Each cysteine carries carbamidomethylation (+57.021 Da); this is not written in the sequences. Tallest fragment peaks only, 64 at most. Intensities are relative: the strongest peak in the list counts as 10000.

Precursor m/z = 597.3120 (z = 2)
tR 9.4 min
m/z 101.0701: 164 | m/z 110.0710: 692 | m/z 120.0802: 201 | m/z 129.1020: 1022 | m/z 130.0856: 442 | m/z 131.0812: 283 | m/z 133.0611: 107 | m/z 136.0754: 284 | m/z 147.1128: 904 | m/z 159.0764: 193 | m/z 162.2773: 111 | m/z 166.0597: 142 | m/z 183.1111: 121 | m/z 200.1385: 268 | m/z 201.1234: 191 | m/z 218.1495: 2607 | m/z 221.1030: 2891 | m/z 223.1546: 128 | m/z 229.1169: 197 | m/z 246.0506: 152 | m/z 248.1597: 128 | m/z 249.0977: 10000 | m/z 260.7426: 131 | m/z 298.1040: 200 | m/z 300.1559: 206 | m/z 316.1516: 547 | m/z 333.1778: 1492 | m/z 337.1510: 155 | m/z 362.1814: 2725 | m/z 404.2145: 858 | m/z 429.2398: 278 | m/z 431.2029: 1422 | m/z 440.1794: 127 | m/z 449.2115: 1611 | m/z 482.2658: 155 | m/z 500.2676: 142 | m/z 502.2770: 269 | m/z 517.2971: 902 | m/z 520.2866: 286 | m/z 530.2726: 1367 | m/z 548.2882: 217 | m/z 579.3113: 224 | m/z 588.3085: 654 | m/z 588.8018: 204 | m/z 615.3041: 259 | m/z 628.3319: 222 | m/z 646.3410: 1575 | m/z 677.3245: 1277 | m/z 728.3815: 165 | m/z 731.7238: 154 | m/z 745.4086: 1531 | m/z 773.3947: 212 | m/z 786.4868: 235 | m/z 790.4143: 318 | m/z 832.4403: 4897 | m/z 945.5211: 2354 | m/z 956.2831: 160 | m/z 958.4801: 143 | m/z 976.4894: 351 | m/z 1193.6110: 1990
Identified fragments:
y(1) +K: 147.11
y(2) +A: 218.15
y(3) +D: 333.18
y(4) +A: 404.21
y(5) +L: 517.30
y(6) +E: 646.34
y(7) +V: 745.41
y(8) +S: 832.44
y(9) +L: 945.52
b(2) +[-17.0265]-QH: 249.10
b(3) +L: 362.18
b(4) +S: 449.21
b(5) +V: 548.29
b(6) +E: 677.32
b(7) +L: 790.41
y(1)-H2O: 129.10
y(1)-NH3: 130.09
y(2)-H2O: 200.14
y(2)-NH3: 201.12
y(3)-NH3: 316.15
y(5)-NH3: 500.27
y(6)-H2O: 628.33
y(7)-NH3: 728.38
b(4)-H2O: 431.20
b(5)-H2O: 530.27
a(2): 221.10
a(5): 520.29
p-H2O 2+: 588.31
p-NH3 2+: 588.80
p: 1193.61
int. VE: 229.12
int. LAD: 300.16
imm. Q: 101.07
imm. H: 110.07
Leading candidate: [-17.0265]-QHLSVELADAK
Confidence: very strong
Modified residues: cyclisation to pyroglutamate on the N-terminus
Intensity explained: 90%
Backbone bonds with an ion: 9 of 10
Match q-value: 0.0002
Observed mass: 1192.609 Da
Order not shown by the fragments: Q1-H2

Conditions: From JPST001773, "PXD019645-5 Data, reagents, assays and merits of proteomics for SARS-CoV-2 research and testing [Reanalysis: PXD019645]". Protease: trypsin. The data come from Orbitrap Fusion Lumos.